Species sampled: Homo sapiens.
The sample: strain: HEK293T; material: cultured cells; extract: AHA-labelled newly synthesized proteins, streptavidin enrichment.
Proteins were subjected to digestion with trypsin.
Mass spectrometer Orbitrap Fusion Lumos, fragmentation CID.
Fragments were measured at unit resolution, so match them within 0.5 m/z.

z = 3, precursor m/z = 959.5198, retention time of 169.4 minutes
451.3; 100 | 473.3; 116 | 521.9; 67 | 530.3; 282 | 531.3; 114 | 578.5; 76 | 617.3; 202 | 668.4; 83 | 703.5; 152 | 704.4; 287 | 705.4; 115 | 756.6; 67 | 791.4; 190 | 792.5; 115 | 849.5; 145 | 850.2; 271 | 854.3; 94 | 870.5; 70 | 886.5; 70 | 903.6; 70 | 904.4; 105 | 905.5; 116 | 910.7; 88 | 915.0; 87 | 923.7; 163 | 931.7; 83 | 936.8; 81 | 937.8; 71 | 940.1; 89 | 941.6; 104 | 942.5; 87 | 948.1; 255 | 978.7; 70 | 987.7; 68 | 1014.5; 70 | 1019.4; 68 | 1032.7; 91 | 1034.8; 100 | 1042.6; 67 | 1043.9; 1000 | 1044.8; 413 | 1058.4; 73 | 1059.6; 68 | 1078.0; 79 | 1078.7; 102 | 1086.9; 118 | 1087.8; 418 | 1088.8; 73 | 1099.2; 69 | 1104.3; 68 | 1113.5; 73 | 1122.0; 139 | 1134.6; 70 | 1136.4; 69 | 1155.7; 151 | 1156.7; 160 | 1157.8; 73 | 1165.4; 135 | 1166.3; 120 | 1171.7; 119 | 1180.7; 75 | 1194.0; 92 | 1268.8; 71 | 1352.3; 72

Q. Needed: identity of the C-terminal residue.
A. Residue: arginine (R).

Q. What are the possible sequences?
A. [+304.2071]-LLTAPELILDQWFQLSSSGPNSR
Estimated confidence: 99%

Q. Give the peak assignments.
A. y_4 (473.3); y_5 (530.3); y_6 (617.3); b_4 (703.5); y_7 (704.4); y_7 isotope (705.4); b_11^2 (756.6); y_8 (791.4); y_8 isotope (792.5); b_12^2 (849.5); y_9-18 (886.5); y_9 (904.4); y_10-18 (1014.5); y_10 (1032.7); b_15-18^2 (1034.8); b_7 (1042.6); b_15^2 (1043.9); y_19^2 (1087.8); b_8 (1155.7); b_18-18^2 or y_21-17^2 (1165.4); b_9 (1268.8)

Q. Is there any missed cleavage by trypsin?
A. Zero.

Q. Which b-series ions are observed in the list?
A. b4, b7, b8, b9, b11, b12 and b15.

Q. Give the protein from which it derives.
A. Extended synaptotagmin-1 (ESYT1, Q9BSJ8), residues 564 to 586.